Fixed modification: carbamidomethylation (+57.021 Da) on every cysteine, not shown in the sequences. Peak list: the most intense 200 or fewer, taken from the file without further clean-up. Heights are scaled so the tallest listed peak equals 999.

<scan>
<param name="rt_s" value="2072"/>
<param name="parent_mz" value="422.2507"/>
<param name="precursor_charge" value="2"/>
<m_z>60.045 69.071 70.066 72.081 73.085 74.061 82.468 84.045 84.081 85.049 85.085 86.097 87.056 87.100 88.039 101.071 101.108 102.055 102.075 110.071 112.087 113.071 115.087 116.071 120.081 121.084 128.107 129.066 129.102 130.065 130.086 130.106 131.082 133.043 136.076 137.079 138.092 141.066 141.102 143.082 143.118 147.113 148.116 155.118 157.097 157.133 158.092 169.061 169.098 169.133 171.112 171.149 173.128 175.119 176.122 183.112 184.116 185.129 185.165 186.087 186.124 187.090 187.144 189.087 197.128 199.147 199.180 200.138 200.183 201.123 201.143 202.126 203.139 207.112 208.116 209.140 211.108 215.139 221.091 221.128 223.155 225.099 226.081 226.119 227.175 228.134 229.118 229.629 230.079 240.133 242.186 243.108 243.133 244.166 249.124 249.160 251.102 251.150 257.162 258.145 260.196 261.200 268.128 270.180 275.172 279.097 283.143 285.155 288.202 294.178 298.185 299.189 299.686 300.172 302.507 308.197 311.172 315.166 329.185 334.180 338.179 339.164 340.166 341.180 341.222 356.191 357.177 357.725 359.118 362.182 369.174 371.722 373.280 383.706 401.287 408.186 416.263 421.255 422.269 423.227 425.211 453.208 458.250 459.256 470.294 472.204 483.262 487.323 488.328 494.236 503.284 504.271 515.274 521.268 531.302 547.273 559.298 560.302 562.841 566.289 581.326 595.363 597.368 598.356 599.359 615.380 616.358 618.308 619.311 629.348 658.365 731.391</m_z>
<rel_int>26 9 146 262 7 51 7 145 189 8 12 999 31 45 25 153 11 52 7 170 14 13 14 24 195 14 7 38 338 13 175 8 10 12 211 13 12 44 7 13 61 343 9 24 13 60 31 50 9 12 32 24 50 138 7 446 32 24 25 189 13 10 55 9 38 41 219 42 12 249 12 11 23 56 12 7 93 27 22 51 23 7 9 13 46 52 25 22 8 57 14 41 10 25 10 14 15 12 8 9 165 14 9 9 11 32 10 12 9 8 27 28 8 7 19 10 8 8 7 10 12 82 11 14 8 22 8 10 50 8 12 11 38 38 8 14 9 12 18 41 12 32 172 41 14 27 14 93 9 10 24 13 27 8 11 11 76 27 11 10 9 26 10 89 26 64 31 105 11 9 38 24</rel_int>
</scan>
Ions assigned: y1 +K = 147.113, y2 +L = 260.196, y3 +L = 373.280, y4 +N = 487.323, y4++ = 244.166, y5 +Q = 615.380, y5++ = 308.197, y6++ +V = 357.725, b2 +EV = 229.118, b3 +Q = 357.177, y1-H2O = 129.102, y1-NH3 = 130.086, y2-H2O = 242.186, y4-NH3 = 470.294, y5-NH3 = 598.356, b2-H2O = 211.108, b3-H2O = 339.164, b4-H2O = 453.208, b5-H2O = 566.289, a1 = 102.055, a2 = 201.123, a3 = 329.185, internal-QNL = 356.191, Imm-V = 72.081, Imm-E-H2O = 84.045, Imm-K-NH3 = 84.081, Imm-L/I = 86.097, Imm-N = 87.056, Imm-Q = 101.071, Imm-K = 101.108, Imm-V iso1 = 73.085, Imm-E-H2O iso1 = 85.049, Imm-K-NH3 iso1 = 85.085, Imm-L/I iso1 = 87.100, Imm-Q iso1 = 102.075, y1-H2O iso1 = 130.106, y1 iso1 = 148.116, a2 iso1 = 202.126, y2 iso1 = 261.200, b3-H2O iso1 = 340.166, y4 iso1 = 488.328, y5-NH3 iso1 = 599.359
Sequences that fit:
1. EVQNLLK (confidence 98%)
Theoretical neutral mass: 842.4862 Da
Error: +0.8 ppm
Bond coverage: 6 of 6
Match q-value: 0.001
Observed mass: 842.487 Da

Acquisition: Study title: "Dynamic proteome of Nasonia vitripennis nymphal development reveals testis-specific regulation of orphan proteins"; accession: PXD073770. Organism: Nasonia vitripennis. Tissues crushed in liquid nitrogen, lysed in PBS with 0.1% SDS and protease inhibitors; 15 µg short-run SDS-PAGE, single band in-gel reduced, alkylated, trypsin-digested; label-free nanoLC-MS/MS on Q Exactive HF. Enzyme: trypsin. Spectra from Q Exactive HF.